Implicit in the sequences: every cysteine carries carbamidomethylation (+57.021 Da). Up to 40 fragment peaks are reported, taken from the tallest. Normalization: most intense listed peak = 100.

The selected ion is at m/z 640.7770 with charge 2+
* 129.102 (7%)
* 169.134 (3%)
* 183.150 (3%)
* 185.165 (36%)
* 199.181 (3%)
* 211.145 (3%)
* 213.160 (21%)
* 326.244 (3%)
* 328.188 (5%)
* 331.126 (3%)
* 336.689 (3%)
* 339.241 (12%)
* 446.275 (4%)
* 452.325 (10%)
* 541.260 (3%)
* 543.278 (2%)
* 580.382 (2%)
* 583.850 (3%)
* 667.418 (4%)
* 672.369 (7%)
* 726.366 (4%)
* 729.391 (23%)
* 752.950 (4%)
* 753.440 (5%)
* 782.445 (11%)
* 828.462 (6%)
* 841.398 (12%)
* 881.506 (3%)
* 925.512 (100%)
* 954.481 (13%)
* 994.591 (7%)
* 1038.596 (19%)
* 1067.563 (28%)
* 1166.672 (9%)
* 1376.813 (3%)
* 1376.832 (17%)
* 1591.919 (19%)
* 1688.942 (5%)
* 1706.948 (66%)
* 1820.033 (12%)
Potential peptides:
1. NPYALLGEDEC - 0.60
Annotation:
672.369: b6
729.391: b7
841.398: b8-NH3

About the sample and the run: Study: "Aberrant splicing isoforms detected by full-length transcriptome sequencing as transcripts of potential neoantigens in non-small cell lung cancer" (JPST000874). Sample organism: Homo sapiens. Recorded for this sample: material: cultured cells; health: non-small cell lung cancer; strain: VMRC-LCD; extract: tryptic peptides, SCX-StageTip fractionated. The peptides result from digestion with trypsin. Data acquired on Orbitrap Fusion Lumos.